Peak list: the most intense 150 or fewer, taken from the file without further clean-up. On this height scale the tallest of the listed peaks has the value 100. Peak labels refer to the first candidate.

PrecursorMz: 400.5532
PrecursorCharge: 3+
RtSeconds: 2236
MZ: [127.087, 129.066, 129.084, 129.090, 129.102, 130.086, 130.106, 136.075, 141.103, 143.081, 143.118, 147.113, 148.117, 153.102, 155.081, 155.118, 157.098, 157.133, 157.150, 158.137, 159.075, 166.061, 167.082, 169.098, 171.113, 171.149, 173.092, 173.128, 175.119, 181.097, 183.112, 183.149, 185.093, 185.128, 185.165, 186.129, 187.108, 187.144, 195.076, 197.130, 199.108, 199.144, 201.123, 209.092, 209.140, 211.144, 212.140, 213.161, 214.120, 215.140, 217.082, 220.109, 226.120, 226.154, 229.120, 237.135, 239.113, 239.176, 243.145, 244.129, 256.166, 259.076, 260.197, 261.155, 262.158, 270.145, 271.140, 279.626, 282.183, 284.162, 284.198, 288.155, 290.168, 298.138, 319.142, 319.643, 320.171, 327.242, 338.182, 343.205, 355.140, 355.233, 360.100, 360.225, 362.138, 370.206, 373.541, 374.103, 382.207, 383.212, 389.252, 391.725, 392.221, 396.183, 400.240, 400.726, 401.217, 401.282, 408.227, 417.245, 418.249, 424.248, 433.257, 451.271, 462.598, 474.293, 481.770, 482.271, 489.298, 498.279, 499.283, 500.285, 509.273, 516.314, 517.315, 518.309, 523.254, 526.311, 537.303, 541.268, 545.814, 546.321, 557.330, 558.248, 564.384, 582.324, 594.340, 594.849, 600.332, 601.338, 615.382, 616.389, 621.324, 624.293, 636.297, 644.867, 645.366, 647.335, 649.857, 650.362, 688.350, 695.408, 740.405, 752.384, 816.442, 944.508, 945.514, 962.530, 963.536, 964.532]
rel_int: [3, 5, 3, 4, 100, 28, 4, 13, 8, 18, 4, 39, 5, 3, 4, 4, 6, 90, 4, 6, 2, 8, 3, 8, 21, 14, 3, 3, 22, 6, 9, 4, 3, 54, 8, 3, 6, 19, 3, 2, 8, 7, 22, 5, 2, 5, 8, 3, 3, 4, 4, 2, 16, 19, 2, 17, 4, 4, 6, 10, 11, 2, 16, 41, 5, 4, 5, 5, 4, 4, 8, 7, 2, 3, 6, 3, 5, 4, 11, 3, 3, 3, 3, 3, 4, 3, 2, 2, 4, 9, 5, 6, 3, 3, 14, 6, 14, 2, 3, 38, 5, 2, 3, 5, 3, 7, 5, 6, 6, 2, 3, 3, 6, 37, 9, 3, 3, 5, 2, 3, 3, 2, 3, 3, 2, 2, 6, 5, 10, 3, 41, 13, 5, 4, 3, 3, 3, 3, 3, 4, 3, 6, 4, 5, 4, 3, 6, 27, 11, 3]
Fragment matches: y1-H2O 129.102, y1-NH3 130.086, y1-H2O isotope 130.106, y1 147.113, y1 isotope 148.117, a2 209.140, b2 237.135, y2 260.197, b5++ 290.168, b3-H2O 320.171, b3 338.182, b4-H2O 433.257, b4 451.271, y4 474.293, y8++ 482.271, y5-CH4SO 557.330, y5 621.324, y8-H2O 945.514
Proposed peptides:
* VHTLQM[Oxidation]DVLK	90%
Formula: C52H90N14O16S | Monoisotopic mass: 1198.6380 Da | Precursor mass error: -0.2 ppm | Protein: Chromosome partition protein Smc (smc, Q1LNG7) | Location: 715-724 | Stretches of unproven order: V1-H2, D7-V8
Looks chimeric with: ALVVGVNK (2+, m/z 400.26): b2 185.128, y2 261.155, b3 284.198, y3 360.225, y4 417.245, y5 516.314, y6 615.382

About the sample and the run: Material from Cupriavidus metallidurans CH34 was analysed. Sample details: medium: Tris-buffered mineral salt medium with sodium gluconate. Enzyme used for proteolysis: trypsin. Instrument: Orbitrap Exploris 480 (fragmentation by HCD).